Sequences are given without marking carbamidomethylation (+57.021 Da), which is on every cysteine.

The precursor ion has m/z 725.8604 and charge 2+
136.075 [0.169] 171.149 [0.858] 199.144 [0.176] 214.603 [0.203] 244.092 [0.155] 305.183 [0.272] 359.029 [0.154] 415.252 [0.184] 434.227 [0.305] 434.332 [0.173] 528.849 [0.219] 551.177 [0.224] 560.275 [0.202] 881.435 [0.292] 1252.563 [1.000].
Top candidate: VVDQQSNFVESAK
Confidence: probable
Mods: none | Molecular formula: C62H99N17O23 | Precursor mass error: -2.6 ppm | Bond coverage: 4 of 12 | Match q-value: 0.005 | Order not fixed by the main ion series: D3-Q5, S6-V9, S11-K13
Fragment assignments:
ion	m/z
y(3)	305.18
y(4)	434.23
y(8)	881.44
y(11)	1252.56
b(2)	199.14
y(10)-H2O 2+	560.28
a(2)	171.15
internal-DQ	244.09

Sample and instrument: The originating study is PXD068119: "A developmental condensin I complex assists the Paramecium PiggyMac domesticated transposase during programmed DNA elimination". Organism(s): Paramecium tetraurelia. Digestion protease: trypsin. Measurements were performed with timsTOF Pro 2 as the instrument.